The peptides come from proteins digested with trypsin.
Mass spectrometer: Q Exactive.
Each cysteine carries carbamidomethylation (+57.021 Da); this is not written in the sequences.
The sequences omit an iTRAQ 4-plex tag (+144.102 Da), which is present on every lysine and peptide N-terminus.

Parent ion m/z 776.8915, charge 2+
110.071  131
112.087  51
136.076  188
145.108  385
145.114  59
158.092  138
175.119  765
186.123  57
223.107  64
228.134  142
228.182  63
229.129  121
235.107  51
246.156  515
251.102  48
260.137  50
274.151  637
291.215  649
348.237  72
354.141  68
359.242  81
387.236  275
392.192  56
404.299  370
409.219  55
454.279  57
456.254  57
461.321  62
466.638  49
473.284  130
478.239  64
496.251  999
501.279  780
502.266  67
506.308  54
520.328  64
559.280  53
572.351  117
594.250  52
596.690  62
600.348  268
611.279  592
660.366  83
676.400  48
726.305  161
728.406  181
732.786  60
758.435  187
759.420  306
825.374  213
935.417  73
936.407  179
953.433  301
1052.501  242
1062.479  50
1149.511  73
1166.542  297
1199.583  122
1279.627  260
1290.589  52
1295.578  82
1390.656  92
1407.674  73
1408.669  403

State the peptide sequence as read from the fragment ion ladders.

With a charge of 2+, the precursor at m/z 776.8915 amounts to 1551.768 Da as a neutral molecule.

y ions in order from the C-terminus, measured from water plus a proton (19.018):
y1 175.119: +156.101 = R
y2 246.156: +71.037 = A
y3 409.219: +163.063 = Y
y4 496.251: +87.032 = S
y5 611.279: +115.028 = D
y6 726.305: +115.026 = D
y7 825.374: +99.069 = V
y8 953.433: +128.059 = Q
y9 1052.501: +99.068 = V
y10 1166.542: +114.041 = N
y11 1279.627: +113.085 = L/I
Interval from the last y ion to the full peptide (MH+): 273.15 = E with the terminal +144.10

Starting from a proton (1.007), the b series reads from the N-terminus:
b1 274.151: +273.144 = E with the terminal +144.10
b2 387.236: +113.085 = L/I
b3 501.279: +114.043 = N
b4 600.348: +99.069 = V
b5 728.406: +128.058 = Q

The peptide matched here is ELNVQVDDSYAR; its mass is calculated as 1551.765 Da. The mass differences alone cannot distinguish L from I.

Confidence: 0.99
Fragment annotation: {"112.09": "R-17 immonium", "136.08": "Y immonium", "145.11": "cleaved tag", "158.09": "y1-17", "175.12": "y1", "223.11": "int. SY-28", "228.13": "int. LN", "229.13": "y2-17", "235.11": "int. YA", "246.16": "y2", "251.10": "int. SY", "274.15": "b1", "359.24": "a2", "387.24": "b2", "392.19": "y3-17", "409.22": "y3", "473.28": "a3", "478.24": "y4-18", "496.25": "y4", "501.28": "b3", "572.35": "a4", "594.25": "y5-17", "600.35": "b4", "611.28": "y5", "726.31": "y6", "728.41": "b5", "825.37": "y7", "935.42": "y8-18", "936.41": "y8-17", "953.43": "y8", "1052.50": "y9", "1149.51": "y10-17", "1166.54": "y10", "1279.63": "y11", "1290.59": "b10-17"}